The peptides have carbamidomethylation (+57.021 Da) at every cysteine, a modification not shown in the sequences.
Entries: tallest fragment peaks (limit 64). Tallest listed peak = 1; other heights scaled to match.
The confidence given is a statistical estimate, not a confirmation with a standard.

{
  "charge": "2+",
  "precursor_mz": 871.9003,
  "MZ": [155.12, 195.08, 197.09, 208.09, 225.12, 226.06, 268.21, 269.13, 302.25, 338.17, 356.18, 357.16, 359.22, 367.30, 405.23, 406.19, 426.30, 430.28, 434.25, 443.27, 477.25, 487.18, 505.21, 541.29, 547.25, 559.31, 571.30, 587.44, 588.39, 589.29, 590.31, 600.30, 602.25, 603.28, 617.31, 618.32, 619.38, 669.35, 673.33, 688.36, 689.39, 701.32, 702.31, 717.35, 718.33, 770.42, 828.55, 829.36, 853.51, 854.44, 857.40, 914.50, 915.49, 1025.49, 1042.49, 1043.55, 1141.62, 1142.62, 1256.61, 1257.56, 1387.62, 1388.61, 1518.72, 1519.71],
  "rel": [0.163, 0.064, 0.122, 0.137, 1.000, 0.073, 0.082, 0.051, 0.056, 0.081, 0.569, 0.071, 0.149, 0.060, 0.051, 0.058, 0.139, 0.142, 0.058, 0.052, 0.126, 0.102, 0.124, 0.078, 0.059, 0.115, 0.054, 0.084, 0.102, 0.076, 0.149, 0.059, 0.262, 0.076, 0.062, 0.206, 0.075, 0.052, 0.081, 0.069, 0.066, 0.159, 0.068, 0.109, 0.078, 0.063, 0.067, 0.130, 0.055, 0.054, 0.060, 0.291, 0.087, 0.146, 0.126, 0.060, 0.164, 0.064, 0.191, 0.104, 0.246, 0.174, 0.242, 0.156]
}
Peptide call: SHMMDVQGSTQDSAIK[Label:13C(6)15N(2)]
Assignment confidence: high, 99%
PTMs: a heavy SILAC label on K16
Elemental formula: C63[13C]6H115N19[15N]2O27S2
Calculated monoisotopic mass: 1741.7855 Da
Explained intensity: 70%
Bond coverage: 14 of 15
Protein's organism: Homo sapiens
Measured neutral mass: 1741.786 Da
Residues whose order the peaks leave open: S13-A14
Fragment matches:
- 155.12: y1
- 268.21: y2
- 426.30: y4
- 541.29: y5
- 669.35: y6
- 770.42: y7
- 857.40: y8
- 914.50: y9
- 1042.49: y10
- 1141.62: y11
- 571.30: y11^2
- 1256.61: y12
- 1387.62: y13
- 1518.72: y14
- 828.55: y15^2
- 225.12: b2
- 356.18: b3
- 487.18: b4
- 602.25: b5
- 701.32: b6
- 829.36: b7
- 1025.49: y10-NH3
- 208.09: b2-NH3
- 338.17: b3-H2O
- 197.09: a2
- 673.33: a6
- 357.16: b3 M+1
- 603.28: b5 M+1
- 702.31: b6 M+1
- 915.49: y9 M+1
- 1043.55: y10 M+1
- 1142.62: y11 M+1
- 1257.56: y12 M+1
- 1388.61: y13 M+1
- 1519.71: y14 M+1

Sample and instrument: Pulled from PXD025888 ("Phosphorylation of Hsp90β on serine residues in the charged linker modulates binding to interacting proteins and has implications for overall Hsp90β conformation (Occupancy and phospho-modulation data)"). Species sampled: Homo sapiens. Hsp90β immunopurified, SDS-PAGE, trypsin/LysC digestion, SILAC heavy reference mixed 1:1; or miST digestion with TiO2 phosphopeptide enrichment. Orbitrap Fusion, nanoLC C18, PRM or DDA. Analysis was carried out on Orbitrap Fusion. Fragment tolerance: 0.5 m/z.